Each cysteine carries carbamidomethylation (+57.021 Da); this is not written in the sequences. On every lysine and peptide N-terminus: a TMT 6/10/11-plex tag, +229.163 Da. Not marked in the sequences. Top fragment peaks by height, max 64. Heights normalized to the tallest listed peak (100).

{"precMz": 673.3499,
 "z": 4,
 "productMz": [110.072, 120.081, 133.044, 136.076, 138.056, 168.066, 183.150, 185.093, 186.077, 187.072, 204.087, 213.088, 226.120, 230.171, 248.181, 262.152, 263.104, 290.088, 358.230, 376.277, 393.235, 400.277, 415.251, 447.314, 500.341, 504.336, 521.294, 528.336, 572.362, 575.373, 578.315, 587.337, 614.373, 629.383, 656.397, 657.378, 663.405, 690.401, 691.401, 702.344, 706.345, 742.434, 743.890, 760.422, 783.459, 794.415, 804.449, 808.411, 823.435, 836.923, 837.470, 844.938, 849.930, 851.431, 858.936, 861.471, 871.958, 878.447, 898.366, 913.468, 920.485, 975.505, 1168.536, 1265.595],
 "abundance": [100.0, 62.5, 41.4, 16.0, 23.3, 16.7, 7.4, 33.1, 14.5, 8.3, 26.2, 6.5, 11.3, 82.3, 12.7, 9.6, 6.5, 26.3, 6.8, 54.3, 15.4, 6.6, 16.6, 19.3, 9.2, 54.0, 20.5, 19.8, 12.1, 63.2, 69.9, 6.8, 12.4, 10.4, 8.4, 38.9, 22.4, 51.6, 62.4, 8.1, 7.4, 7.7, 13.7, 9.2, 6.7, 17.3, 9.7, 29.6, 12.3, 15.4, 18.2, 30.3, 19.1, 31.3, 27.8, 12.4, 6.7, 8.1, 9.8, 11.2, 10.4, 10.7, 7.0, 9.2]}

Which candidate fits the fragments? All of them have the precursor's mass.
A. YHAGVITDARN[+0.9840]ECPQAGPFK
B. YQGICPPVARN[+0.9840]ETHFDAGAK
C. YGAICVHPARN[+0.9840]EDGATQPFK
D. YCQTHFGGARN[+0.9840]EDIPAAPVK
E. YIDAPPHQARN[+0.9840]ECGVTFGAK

B (YQGICPPVARN[+0.9840]ETHFDAGAK). Matches (b and y ions) = 3 for A, 17 for B, 4 for C, 2 for D and 4 for E.

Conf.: 0.99
What each peak is: 110.072 is immonium H, 230.171 is tag ion, 578.315 is b3, 575.373 is y4, 120.081 is immonium F, 691.401 is b4, 376.277 is y1, 504.336 is y3, 690.401 is y5, 133.044 is immonium C(cam), 851.431 is b5, 808.411 is b12++, 858.936 is b13++, 663.405 is a4, 521.294 is b2, 447.314 is y2, 849.930 is b13-H2O++, 837.470 is y6, 136.076 is immonium Y, 393.235 is b1, 743.890 is b11++, 823.435 is y13++, 920.485 is y15++, 187.072 is internal-DA, 871.958 is y14++, 263.104 is internal-FD